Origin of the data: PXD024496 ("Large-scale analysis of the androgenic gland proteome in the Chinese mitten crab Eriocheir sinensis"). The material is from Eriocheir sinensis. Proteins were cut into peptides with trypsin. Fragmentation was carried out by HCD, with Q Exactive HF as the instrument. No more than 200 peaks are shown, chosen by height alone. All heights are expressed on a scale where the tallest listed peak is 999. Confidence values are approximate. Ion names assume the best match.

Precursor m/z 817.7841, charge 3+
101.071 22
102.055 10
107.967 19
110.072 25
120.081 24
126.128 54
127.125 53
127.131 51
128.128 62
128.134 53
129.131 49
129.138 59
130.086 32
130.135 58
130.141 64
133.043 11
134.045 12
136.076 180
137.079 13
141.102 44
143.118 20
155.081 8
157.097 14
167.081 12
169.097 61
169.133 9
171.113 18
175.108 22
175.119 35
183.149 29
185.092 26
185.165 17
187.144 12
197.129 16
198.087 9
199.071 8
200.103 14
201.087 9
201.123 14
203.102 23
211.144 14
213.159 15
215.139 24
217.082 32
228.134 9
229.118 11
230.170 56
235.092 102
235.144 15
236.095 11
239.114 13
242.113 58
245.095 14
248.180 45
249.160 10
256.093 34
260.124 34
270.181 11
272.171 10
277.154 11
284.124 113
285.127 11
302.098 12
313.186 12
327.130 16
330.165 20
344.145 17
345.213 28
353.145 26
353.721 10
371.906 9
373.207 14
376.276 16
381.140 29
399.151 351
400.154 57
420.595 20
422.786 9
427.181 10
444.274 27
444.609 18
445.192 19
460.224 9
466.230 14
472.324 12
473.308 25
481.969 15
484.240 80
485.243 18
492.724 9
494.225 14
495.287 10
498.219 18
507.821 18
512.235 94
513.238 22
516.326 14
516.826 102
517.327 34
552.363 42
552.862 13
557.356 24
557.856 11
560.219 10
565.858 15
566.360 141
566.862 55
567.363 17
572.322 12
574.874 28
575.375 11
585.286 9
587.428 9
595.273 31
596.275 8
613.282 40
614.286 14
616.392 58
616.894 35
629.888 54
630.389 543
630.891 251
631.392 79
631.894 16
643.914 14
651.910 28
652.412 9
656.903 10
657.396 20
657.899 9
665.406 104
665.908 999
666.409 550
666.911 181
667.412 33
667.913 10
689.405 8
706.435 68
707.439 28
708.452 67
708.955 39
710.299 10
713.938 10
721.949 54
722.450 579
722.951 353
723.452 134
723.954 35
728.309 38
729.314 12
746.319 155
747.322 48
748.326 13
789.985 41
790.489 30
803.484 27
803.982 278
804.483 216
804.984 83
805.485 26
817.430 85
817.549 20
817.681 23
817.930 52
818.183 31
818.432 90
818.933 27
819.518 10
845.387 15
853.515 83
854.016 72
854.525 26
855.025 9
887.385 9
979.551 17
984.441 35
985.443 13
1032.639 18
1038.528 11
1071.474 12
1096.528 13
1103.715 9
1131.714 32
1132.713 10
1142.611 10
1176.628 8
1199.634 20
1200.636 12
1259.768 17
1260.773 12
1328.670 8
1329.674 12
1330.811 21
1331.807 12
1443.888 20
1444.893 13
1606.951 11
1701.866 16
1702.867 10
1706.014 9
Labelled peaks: 101.071 Imm-Q, 126.128 tag reporter, 127.125 tag reporter, 127.131 tag reporter, 128.128 tag reporter, 128.134 tag reporter, 129.131 tag reporter, 129.138 tag reporter, 130.135 tag reporter, 130.141 tag reporter, 134.045 y1+, 136.076 Imm-Y, 137.079 Imm-Y iso1, 141.102 internal-PA-CO, 169.097 internal-PA, 169.133 internal-VP-CO, 187.144 internal-IT-CO, 197.129 internal-VP, 200.103 internal-QA, 201.123 internal-SI, 215.139 internal-IT, 217.082 y2-H2O+, 228.134 internal-VQ, 229.118 internal-DL, 230.170 whole tag, 235.092 y2+, 236.095 y2+ iso1, 249.160 internal-IY-CO, 277.154 internal-IY, 284.124 internal-PAD, 285.127 internal-PAD iso1, 302.098 internal-ADD, 313.186 internal-QAI, 330.165 y3-H2O+, 344.145 internal-DDL, 399.151 internal-PADD, 400.154 internal-PADD iso1, 422.786 b4++, 445.192 y4-H2O+, 473.308 b5++, 507.821 b6-H2O++, 512.235 internal-PADDL, 513.238 internal-PADDL iso1, 516.826 b6++, 517.327 b6++ iso1, 557.356 b7-H2O++, 557.856 b7-H2O++ iso1, 560.219 y5-H2O+, 566.360 b7++, 566.862 b7++ iso1, 567.363 b7++ iso2, 587.428 b1+, 613.282 internal-PADDLT, 614.286 internal-PADDLT iso1, 630.389 b8++, 630.891 b8++ iso1, 631.392 b8++ iso2, 631.894 b8++ iso3, 656.903 b9-H2O++, 657.396 b9-NH3++, 657.899 b9-NH3++ iso1, 665.908 b9++, 666.409 b9++ iso1, 666.911 b9++ iso2, 667.412 b9++ iso3, 713.938 b10-NH3++, 722.450 b10++, 722.951 b10++ iso1, 723.452 b10++ iso2, 723.954 b10++ iso3, 728.309 y7-H2O+, 729.314 y7-H2O+ iso1, 746.319 y7+, 747.322 y7+ iso1, 748.326 y7+ iso2, 803.982 b11++, 804.483 b11++ iso1, 804.984 b11++ iso2, 805.485 b11++ iso3, 845.387 y8+, 853.515 b12++, 854.016 b12++ iso1, 854.525 b12++ iso2, 855.025 b12++ iso3, 1032.639 b6+, 1103.715 a7+, 1131.714 b7+, 1132.713 b7+ iso1, 1259.768 b8+, 1260.773 b8+ iso1, 1330.811 b9+, 1331.807 b9+ iso1, 1443.888 b10+, 1444.893 b10+ iso1, 1606.951 b11+, 1706.014 b12+
Leading candidate: (tmt)-K(tmt)GSITSVQAIYVPADDLTD, 99%
Modifications: a TMT 6/10/11-plex tag on the N-terminus and a TMT 6/10/11-plex tag on K1 | Molecular formula: C103[13C]8H181N23[15N]2O36 | Bond coverage: 12 of 18 | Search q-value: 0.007 | Peptide ends: one end was not made by the enzyme | Order not fixed by the main ion series: G2-I4, P13-L17